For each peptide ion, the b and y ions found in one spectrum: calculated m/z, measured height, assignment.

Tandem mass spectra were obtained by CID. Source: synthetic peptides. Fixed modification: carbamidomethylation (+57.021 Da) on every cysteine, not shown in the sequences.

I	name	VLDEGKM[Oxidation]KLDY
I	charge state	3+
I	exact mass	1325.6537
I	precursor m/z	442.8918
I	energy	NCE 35
[213.160]=10 "b2"
[328.187]=2 "b3"
[435.723]=8 "y7^2+"
[500.244]=8 "y8^2+"
[557.758]=100 "y9^2+"
[573.297]=5 "b10^2+"
[614.300]=43 "y10^2+"
END

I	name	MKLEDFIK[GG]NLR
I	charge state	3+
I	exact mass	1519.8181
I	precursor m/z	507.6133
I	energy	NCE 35
[175.119]=7 "y1"
[260.143]=9 "b2"
[288.203]=9 "y2"
[322.696]=34 "y4^2+"
[373.227]=7 "b3"
[379.238]=25 "y5^2+"
[382.686]=3 "b6^2+"
[402.246]=53 "y3"
[439.228]=8 "b7^2+"
[452.772]=100 "y6^2+"
[502.269]=1 "b4"
[560.297]=25 "b8^2+"
[574.807]=15 "y8^2+"
[617.296]=43 "b5"
[631.349]=81 "y9^2+"
[644.384]=78 "y4"
[673.860]=8 "b10^2+"
[695.396]=43 "y10^2+"
[757.468]=7 "y5"
[764.365]=33 "b6"
[877.449]=20 "b7"
[904.536]=2 "y6"
[1019.563]=1 "y7"
END

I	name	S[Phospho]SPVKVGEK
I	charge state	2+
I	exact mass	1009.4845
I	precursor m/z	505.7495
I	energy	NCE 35
[147.113]=4 "y1"
[255.038]=2 "b2"
[276.155]=3 "y2"
[333.177]=18 "y3"
[352.090]=2 "b3"
[368.175]=1 "b7^2+"
[378.734]=100 "y7^2+"
[422.250]=88 "y8^2+"
[432.245]=42 "y4"
[451.159]=8 "b4"
[560.340]=14 "y5"
[579.254]=6 "b5"
[659.409]=17 "y6"
[678.322]=3 "b6"
[735.344]=2 "b7"
[756.461]=26 "y7"
[864.386]=9 "b8"
END

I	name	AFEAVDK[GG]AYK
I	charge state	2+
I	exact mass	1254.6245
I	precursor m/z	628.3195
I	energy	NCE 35
[219.113]=32 "b2"
[310.176]=23 "y2"
[348.155]=22 "b3"
[381.213]=21 "y3"
[419.193]=41 "b4"
[454.745]=6 "y7^2+"
[518.261]=27 "b5"
[519.267]=38 "y8^2+"
[592.801]=11 "y9^2+"
[623.351]=11 "y4"
[738.378]=100 "y5"
[837.446]=68 "y6"
[875.426]=12 "b7"
[908.484]=73 "y7"
[946.463]=21 "b8"
[1037.526]=44 "y8"
[1109.526]=28 "b9"
END

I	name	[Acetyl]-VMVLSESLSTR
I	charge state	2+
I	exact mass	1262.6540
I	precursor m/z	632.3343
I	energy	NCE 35
[273.127]=20 "b2"
[276.167]=29 "y2"
[282.161]=1 "y5^2+"
[346.682]=2 "y6^2+"
[363.199]=100 "y3"
[372.195]=71 "b3"
[390.198]=7 "y7^2+"
[446.740]=5 "y8^2+"
[476.283]=47 "y4"
[485.279]=60 "b4"
[496.275]=11 "y9^2+"
[561.795]=16 "y10^2+"
[563.315]=49 "y5"
[572.311]=35 "b5"
[692.357]=39 "y6"
[701.354]=13 "b6"
[779.389]=99 "y7"
[788.386]=33 "b7"
[892.473]=50 "y8"
[901.470]=34 "b8"
[988.502]=45 "b9"
[991.542]=10 "y9"
[1089.550]=5 "b10"
[1122.582]=1 "y10"
END

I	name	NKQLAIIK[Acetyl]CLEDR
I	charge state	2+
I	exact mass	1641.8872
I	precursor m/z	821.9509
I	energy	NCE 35
[243.145]=4 "b2"
[290.146]=8 "y2"
[371.204]=9 "b3"
[419.188]=10 "y3"
[431.708]=1 "y6^2+"
[476.303]=1 "b8^2+"
[484.288]=13 "b4"
[488.250]=2 "y7^2+"
[532.273]=10 "y4"
[555.325]=13 "b5"
[556.318]=3 "b9^2+"
[580.311]=1 "y9^2+"
[612.860]=3 "b10^2+"
[636.853]=1 "y10^2+"
[668.409]=35 "b6"
[677.382]=5 "b11^2+"
[692.303]=44 "y5"
[700.882]=3 "y11^2+"
[734.895]=6 "b12^2+"
[764.929]=35 "y12^2+"
[781.493]=33 "b7"
[862.409]=64 "y6"
[951.599]=32 "b8"
[975.493]=100 "y7"
[1088.577]=81 "y8"
[1111.629]=5 "b9"
[1159.614]=77 "y9"
[1224.713]=11 "b10"
[1272.698]=61 "y10"
[1353.756]=12 "b11"
[1400.757]=48 "y11"
[1468.783]=13 "b12"
END

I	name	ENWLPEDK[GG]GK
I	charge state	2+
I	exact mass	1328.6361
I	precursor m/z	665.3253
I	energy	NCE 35
[244.093]=2 "b2"
[394.201]=5 "y6^2+"
[430.172]=18 "b3"
[446.272]=6 "y3"
[450.743]=1 "y7^2+"
[543.256]=18 "b4"
[543.783]=3 "y8^2+"
[561.299]=2 "y4"
[600.804]=2 "y9^2+"
[690.342]=1 "y5"
[769.352]=2 "b6"
[787.394]=100 "y6"
[884.378]=3 "b7"
[900.479]=12 "y7"
[1086.558]=4 "y8"
END

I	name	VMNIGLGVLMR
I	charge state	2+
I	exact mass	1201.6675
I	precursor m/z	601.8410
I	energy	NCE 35
[175.119]=2 "y1"
[231.116]=5 "b2"
[306.159]=6 "y2"
[345.159]=26 "b3"
[373.223]=1 "y7^2+"
[419.243]=14 "y3"
[429.765]=3 "y8^2+"
[458.243]=22 "b4"
[486.787]=13 "y9^2+"
[515.265]=4 "b5"
[518.312]=7 "y4"
[552.307]=11 "y10^2+"
[575.333]=46 "y5"
[628.349]=7 "b6"
[685.370]=2 "b7"
[688.417]=17 "y6"
[745.439]=100 "y7"
[784.439]=6 "b8"
[858.523]=15 "y8"
[897.523]=4 "b9"
[972.566]=31 "y9"
[1028.563]=2 "b10"
END

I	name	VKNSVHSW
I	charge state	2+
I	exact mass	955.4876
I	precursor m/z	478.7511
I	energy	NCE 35
[205.097]=15 "y1"
[228.171]=22 "b2"
[292.129]=30 "y2"
[333.190]=4 "b6^2+"
[342.214]=13 "b3"
[376.706]=13 "b7^2+"
[429.188]=74 "y3"
[528.257]=17 "y4"
[615.289]=15 "y5"
[665.373]=39 "b6"
[729.331]=100 "y6"
[752.405]=15 "b7"
[857.426]=4 "y7"
END

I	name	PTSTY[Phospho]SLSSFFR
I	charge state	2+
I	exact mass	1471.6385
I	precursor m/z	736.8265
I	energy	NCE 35
[286.140]=5 "b3"
[322.187]=22 "y2"
[378.706]=1 "y6^2+"
[387.187]=5 "b4"
[469.256]=28 "y3"
[543.736]=3 "y8^2+"
[556.288]=56 "y4"
[594.260]=19 "y9^2+"
[630.217]=16 "b5"
[637.776]=29 "y10^2+"
[643.320]=100 "y5"
[688.300]=25 "y11^2+"
[717.249]=12 "b6"
[756.404]=29 "y6"
[830.333]=11 "b7"
[843.436]=67 "y7"
[917.365]=7 "b8"
[1004.397]=2 "b9"
[1086.466]=44 "y8"
[1151.466]=4 "b10"
[1187.513]=46 "y9"
[1274.545]=84 "y10"
[1298.534]=5 "b11"
[1375.593]=12 "y11"
END

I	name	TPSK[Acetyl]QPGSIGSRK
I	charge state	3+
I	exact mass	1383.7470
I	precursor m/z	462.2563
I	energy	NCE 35
[199.108]=11 "b2"
[224.137]=5 "y4^2+"
[280.679]=7 "y5^2+"
[292.656]=2 "b5^2+"
[303.214]=1 "y2"
[324.195]=5 "y6^2+"
[341.182]=4 "b6^2+"
[369.693]=5 "b7^2+"
[390.246]=20 "y3"
[401.233]=23 "y8^2+"
[413.209]=11 "b8^2+"
[447.267]=71 "y4"
[456.245]=100 "b4"
[465.262]=1 "y9^2+"
[550.315]=9 "y10^2+"
[560.352]=13 "y5"
[584.304]=35 "b5"
[593.831]=93 "y11^2+"
[619.828]=4 "b12^2+"
[642.357]=13 "y12^2+"
[647.383]=12 "y6"
[704.405]=2 "y7"
[738.378]=5 "b7"
[801.458]=6 "y8"
[825.410]=6 "b8"
END